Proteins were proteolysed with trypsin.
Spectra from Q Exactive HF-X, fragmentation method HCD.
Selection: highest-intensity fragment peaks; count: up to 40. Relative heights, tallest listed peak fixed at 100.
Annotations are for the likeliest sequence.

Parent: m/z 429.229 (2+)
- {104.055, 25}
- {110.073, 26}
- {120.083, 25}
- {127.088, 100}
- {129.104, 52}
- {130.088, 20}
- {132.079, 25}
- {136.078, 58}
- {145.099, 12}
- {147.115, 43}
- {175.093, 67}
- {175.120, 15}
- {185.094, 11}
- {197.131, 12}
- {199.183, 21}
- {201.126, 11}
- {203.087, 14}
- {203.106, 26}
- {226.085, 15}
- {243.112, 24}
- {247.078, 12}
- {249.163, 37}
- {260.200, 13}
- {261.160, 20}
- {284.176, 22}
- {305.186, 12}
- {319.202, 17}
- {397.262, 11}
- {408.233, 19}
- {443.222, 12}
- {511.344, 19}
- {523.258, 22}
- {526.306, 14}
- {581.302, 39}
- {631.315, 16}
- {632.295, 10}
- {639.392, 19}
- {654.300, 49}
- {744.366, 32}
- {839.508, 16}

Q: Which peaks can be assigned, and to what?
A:
y1 +K 147.115
y3 +TA 319.202
y5 +FN[+0.9840] 581.302
y6 +Y 744.366
y1-NH3 130.088
y2-NH3 201.126
a2 249.163
Imm-F 120.083
Imm-Y 136.078

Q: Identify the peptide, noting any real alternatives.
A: IYFN[+0.9840]TAK
Assignment confidence: 0.95

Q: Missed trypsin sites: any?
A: None.

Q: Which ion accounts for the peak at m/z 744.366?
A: At m/z 744.366 the ion is y6, which denotes the last 6 residues (YFNTAK), charge 1+.